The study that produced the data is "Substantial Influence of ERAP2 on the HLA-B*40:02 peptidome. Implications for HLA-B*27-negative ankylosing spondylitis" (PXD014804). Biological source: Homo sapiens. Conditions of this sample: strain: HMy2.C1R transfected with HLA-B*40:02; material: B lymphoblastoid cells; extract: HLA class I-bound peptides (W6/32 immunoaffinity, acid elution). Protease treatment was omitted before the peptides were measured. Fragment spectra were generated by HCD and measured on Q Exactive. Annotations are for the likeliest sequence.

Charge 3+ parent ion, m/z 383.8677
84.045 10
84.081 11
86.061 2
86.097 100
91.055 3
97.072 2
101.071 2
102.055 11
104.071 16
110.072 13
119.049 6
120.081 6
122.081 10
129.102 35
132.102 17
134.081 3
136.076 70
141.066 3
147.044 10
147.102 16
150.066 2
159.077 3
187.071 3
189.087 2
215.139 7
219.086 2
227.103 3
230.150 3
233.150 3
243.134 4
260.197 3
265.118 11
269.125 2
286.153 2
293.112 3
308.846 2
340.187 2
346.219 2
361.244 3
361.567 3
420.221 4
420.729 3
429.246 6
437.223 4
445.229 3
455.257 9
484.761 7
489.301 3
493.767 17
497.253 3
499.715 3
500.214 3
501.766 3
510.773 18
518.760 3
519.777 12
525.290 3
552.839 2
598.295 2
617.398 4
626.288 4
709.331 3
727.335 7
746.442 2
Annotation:
132.102,y1 +I
260.197,y2 +K
361.244,y3 +T
429.246,y7++
493.767,y8++ +E
293.112,b2 +YE
420.729,y7-NH3++
484.761,y8-H2O++
265.118,a2
230.150,int TK
286.153,int ER
84.045,immonium E-H2O
84.081,immonium K-NH3
86.097,immonium L/I
102.055,immonium E
136.076,immonium Y
Leading candidate: YERPNETKI
Chance of being right: 0.99
PTMs: none
Chemical formula: C50H80N14O17
Monoisotopic mass: 1148.5826 Da
Precursor mass error: -1.1 ppm
Intensity explained: 51%
Protein match: Cytoskeleton-associated protein 2-like (CKAP2L, Q8IYA6)
Location: 310-318
Protein's organism: Homo sapiens
Measured neutral mass: 1148.581 Da